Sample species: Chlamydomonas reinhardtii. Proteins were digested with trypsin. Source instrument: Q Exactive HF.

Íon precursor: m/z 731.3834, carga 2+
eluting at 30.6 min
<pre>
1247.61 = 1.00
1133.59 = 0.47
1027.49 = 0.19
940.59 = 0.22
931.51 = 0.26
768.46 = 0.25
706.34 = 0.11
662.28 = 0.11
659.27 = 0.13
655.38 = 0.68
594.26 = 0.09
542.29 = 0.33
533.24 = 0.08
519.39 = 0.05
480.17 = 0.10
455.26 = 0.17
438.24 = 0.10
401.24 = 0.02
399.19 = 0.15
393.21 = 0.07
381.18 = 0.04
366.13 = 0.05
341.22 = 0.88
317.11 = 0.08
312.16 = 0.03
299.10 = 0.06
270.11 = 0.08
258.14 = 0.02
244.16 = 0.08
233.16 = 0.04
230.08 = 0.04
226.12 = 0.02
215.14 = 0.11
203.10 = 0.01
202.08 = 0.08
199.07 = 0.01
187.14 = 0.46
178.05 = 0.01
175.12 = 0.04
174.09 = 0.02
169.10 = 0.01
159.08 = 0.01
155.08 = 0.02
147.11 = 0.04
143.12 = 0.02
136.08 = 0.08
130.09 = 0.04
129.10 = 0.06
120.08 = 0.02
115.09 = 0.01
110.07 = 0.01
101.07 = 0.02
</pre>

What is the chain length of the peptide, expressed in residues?
Residues: 13.

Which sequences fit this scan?
TLNSDYILSNPPK (prob. 0.99)

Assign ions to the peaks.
[(129.10, "y1-H2O"), (130.09, "y1-NH3"), (136.08, "immonium Y"), (147.11, "y1"), (174.09, "int. NS-CO"), (187.14, "a2"), (202.08, "int. NS"), (215.14, "b2"), (244.16, "y2"), (299.10, "int. NSD-H2O"), (312.16, "b3-NH3"), (317.11, "int. NSD"), (341.22, "y3"), (366.13, "int. SDY"), (399.19, "b4-NH3"), (438.24, "y4-NH3"), (455.26, "y4"), (480.17, "int. NSDY"), (542.29, "y5"), (655.38, "y6"), (768.46, "y7"), (1133.59, "y10")]

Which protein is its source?
Small ribosomal subunit protein uS2c (rps2, A0A218N8X3), residues 610 to 622.

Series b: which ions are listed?
b2.

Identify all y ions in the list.
y1, y2, y3, y4, y5, y6, y7 and y10.